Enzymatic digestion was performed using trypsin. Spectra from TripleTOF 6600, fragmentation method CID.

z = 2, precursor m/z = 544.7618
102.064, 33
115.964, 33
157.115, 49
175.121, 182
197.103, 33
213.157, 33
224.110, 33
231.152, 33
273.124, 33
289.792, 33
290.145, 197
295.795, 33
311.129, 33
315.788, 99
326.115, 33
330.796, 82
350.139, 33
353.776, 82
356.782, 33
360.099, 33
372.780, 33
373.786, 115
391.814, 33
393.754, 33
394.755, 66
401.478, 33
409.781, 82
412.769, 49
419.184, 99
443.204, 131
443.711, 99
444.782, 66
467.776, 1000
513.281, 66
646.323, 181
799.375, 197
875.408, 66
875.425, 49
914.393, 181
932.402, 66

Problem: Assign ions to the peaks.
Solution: 175.121 y1 +R | 290.145 y2 +D | 419.184 y3 +E | 646.323 y5 +QV | 875.408 y7 +ND | 443.204 b4 | 799.375 b7 +QVE | 914.393 b8 +D | 273.124 y2-NH3 | 197.103 b2-NH3

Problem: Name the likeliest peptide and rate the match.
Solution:
1. GRNDQVEDR (prob. 95%)

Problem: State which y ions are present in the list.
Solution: y1, y2, y3, y5 and y7.

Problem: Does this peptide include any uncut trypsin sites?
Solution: The enzyme failed to cut after R2, giving a count of 1.

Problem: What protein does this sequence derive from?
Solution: Chitin-binding type-1 domain-containing protein (A0A803RC93), residues 274 to 282 (other genes whose proteins hold it: 3).